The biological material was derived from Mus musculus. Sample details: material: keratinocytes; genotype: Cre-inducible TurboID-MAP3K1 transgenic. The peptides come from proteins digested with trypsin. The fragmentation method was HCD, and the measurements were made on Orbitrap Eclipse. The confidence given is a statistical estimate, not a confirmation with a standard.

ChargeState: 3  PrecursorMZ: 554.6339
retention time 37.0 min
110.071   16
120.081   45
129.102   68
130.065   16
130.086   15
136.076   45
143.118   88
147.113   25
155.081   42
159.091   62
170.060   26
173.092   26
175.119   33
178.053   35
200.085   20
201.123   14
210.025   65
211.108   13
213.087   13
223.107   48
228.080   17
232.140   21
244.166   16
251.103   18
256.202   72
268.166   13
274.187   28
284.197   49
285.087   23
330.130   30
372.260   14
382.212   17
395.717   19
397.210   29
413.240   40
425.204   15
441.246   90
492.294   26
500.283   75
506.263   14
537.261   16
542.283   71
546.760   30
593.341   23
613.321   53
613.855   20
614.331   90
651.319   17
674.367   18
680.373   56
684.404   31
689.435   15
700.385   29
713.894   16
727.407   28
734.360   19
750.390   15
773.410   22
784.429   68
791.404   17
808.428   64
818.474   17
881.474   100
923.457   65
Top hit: [Carbamidomethyl]-IIEEAPAPGINPEVR, medium
Matched peaks: a1 at 143.118, y1 at 175.119, a2 at 256.202, internal PGI at 268.166, y2 at 274.187, b2 at 284.197, internal EEA at 330.130, internal PGIN at 382.212, b3 at 413.240, y8++ at 441.246, y4 at 500.283, b4 at 542.283, b5 at 613.321, y5 at 614.331, y6 at 727.407, y7 at 784.429